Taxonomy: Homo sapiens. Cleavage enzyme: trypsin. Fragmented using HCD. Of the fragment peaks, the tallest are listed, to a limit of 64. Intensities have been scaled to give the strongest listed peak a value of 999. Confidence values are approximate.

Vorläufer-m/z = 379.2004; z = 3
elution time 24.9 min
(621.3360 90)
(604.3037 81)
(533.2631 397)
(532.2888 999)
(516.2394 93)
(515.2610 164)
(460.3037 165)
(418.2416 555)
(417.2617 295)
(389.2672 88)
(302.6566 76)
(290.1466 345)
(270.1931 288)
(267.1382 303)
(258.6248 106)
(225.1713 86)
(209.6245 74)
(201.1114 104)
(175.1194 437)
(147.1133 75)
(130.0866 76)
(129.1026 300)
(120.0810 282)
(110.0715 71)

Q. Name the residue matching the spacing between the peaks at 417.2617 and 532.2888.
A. The residue mass of aspartate (D) is 115.0269, which matches the gap of 115.0271.

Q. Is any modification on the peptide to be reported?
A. Yes. To be listed: deamidation on N6.

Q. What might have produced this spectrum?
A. RLFDAN[Deamidated]KDR [very strong, 99%]

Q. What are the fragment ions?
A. imm. F (120.0810), y1 (175.1194), y3-NH3 2+ (201.1114), y3 2+ (209.6245), y4-NH3 2+ (258.6248), y4 2+ (267.1382), b2 (270.1931), y2 (290.1466), y5 2+ (302.6566), a3 (389.2672), b3 (417.2617), y3 (418.2416), b4-NH3 (515.2610), y4-NH3 (516.2394), b4 (532.2888), y4 (533.2631), y5 (604.3037)

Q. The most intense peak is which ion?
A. The peak at m/z 532.2888 is the ion b4, which here means the first 4 residues (RLFD), charge 1+.

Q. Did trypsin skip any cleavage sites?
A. It contains 2, located after R1 and K7.

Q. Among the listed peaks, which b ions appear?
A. b2, b3 and b4.

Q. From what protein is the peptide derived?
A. Glucose-6-phosphate isomerase (GPI, P06744), residues 28 to 36.